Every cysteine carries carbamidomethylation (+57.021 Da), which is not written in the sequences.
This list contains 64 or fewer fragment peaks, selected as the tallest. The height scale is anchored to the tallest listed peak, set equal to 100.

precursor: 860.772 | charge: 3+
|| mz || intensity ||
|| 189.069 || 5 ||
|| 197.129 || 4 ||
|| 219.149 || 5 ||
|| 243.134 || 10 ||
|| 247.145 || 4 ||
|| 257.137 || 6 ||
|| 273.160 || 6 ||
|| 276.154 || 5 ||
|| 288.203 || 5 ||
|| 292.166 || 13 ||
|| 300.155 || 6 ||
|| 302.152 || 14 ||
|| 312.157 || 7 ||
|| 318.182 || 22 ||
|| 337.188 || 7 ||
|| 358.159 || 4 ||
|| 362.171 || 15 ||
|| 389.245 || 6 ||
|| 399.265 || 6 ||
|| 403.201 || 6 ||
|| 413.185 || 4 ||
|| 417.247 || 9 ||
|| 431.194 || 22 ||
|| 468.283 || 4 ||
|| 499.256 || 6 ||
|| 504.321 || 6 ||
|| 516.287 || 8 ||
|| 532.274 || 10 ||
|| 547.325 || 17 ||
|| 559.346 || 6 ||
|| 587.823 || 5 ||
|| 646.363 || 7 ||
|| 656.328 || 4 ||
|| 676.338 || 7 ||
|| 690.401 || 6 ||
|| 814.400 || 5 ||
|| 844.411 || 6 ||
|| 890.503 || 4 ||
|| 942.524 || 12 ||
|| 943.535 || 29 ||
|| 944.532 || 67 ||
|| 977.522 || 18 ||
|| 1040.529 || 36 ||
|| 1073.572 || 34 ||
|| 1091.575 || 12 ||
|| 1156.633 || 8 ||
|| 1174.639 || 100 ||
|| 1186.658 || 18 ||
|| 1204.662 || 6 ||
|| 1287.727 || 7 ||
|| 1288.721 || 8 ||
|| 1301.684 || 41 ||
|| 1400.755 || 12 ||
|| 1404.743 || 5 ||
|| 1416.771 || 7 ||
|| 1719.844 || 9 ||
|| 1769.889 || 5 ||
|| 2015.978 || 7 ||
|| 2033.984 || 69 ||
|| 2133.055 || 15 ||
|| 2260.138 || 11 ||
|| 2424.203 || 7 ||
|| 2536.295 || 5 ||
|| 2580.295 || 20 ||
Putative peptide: [+43.0058]-IYKVPCDEKEALNSSLMGLLEK, 0.80; else IYK[+43.0058]VPCDEKEALNSSLMGLLEK, 0.10
Taxon: Nematostella vectensis
Matched peaks for the first candidate:
276.15 y2
292.17 a2
302.15 b2-H2O
337.19 y6-NH3²⁺
389.25 y3
547.33 b4
559.35 y5
890.50 y8
977.52 y9
1073.57 y10-H2O
1091.58 y10
1186.66 y11-H2O
1204.66 y11
1404.74 y13
2015.98 y18-H2O
2033.98 y18
2133.06 y19
2424.20 y21
2580.30 prec

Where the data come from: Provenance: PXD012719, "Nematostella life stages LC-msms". Material from Nematostella vectensis was analysed. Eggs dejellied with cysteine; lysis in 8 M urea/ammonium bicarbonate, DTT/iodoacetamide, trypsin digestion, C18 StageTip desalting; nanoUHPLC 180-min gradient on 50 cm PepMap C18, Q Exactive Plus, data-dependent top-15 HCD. Digestion: trypsin. Multiply charged fragments may be listed at their singly charged m/z, since the data were charge-deconvoluted.